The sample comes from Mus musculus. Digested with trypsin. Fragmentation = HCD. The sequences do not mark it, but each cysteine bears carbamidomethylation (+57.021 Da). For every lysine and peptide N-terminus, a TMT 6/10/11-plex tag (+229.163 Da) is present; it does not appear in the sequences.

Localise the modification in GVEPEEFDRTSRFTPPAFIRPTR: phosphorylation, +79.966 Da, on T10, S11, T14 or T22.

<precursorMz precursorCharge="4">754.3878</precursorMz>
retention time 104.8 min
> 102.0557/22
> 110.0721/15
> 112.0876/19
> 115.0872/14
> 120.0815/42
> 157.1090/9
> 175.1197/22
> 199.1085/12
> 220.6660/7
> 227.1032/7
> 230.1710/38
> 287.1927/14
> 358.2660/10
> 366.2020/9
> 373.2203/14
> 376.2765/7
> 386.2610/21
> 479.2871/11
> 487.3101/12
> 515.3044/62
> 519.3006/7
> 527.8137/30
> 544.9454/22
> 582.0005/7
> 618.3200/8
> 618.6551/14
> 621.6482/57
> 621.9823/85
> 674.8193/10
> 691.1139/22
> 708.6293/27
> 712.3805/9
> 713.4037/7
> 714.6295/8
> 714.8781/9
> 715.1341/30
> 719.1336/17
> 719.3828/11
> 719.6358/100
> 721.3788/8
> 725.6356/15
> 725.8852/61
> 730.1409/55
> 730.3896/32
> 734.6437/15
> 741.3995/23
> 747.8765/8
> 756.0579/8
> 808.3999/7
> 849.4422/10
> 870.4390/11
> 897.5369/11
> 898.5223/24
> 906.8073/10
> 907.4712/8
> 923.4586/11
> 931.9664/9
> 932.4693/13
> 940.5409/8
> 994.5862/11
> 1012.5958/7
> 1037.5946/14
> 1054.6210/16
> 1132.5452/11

The assignment to T14 agrees with b12+++ at 544.9454 and y10++ at 618.3200, while the assignment to S11 does not. The ions b12+++ at 544.9454 and y10++ at 618.3200 fit T14 and not T10. Ion(s) y3 at 373.2203, y9++ at 527.8137 and y9 at 1054.6210: match for T14, no match for T22. The site is T14, and the peptide is written GVEPEEFDRTSRFT(+79.97)PPAFIRPTR.

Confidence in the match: 85%
Other possibilities: GVEPEEFDRTS(+79.97)RFTPPAFIRPTR, 5%
Matched peaks (best match): E immonium = 102.06, R-NH3 immonium = 112.09, F immonium = 120.08, y1-H2O = 157.11, y1 = 175.12, tag ion = 230.17, b1 = 287.19, a2 = 358.27, y3 = 373.22, b2 = 386.26, y8++ = 479.29, a3 = 487.31, b3 = 515.30, y9-NH3++ = 519.30, y9++ = 527.81, b12+++ = 544.95, y10++ = 618.32, a5 = 713.40, b5 = 741.40, b12-NH3++ = 808.40, b6 = 870.44, b14-H3PO4++ = 931.97, b14-H3PO4++ M+1 = 932.47, y8-NH3 = 940.54, y9-NH3 = 1037.59, y9 = 1054.62, b8 = 1132.55